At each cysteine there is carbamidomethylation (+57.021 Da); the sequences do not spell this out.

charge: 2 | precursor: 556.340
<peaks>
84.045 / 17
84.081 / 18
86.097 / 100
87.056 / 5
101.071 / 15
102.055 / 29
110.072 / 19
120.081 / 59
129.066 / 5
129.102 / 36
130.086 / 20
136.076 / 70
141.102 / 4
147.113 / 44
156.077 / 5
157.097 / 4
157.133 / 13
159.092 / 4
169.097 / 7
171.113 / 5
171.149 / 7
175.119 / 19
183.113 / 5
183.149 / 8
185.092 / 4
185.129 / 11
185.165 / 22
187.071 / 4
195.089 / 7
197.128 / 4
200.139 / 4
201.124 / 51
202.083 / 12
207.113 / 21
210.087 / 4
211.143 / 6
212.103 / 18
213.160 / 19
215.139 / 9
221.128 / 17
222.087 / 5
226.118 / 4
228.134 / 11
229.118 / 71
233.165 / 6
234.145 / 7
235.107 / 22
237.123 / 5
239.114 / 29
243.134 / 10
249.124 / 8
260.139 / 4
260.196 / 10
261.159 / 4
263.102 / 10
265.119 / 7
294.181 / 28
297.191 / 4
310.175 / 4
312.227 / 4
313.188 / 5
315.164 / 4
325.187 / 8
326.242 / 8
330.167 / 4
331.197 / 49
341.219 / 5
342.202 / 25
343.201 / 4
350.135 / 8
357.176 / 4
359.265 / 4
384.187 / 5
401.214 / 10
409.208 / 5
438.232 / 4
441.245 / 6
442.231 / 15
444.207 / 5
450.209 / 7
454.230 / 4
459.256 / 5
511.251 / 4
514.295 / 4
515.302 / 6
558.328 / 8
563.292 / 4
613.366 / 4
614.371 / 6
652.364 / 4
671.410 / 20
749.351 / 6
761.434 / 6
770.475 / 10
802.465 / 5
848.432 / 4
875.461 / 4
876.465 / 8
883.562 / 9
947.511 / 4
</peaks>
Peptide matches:
  VELVLVQPSK	0.99
PTMs: none
Chemical formula: C51H90N12O15
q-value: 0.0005
From protein: Galectin (CELE_W04B5.3, Q9UA61)
Residues: 54-63
Taxon: Caenorhabditis elegans
Order not shown by the fragments: V1-E2
Identified fragments: 84.045 (imm E-H2O) | 84.081 (imm K-NH3) | 86.097 (imm L/I) | 101.071 (imm Q) | 102.055 (imm E) | 129.102 (y1-H2O) | 130.086 (y1-NH3) | 147.113 (y1) | 201.124 (a2) | 229.118 (b2) | 234.145 (y2) | 312.227 (int(VLV)) | 313.188 (y3-H2O) | 325.187 (int(VQP)) | 326.242 (int(LVL)) | 331.197 (y3) | 341.219 (int(LVQ)) | 342.202 (b3) | 441.245 (y4-H2O) | 442.231 (y4-NH3) | 459.256 (y4) | 558.328 (y5) | 671.410 (y6) | 770.475 (y7) | 883.562 (y8)
Likely also present: YADFVIPER, charge 2, m/z 555.28; its peaks: 175.119 (y1) | 235.107 (b2) | 350.135 (b3) | 401.214 (y3) | 514.295 (y4) | 613.366 (y5) | 875.461 (y7)

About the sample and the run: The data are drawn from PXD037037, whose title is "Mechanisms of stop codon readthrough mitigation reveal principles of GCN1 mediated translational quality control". Species listed for the study: Caenorhabditis elegans and Homo sapiens. Enzyme used for proteolysis: trypsin. Fragmentation by HCD; spectra measured on Q Exactive HF.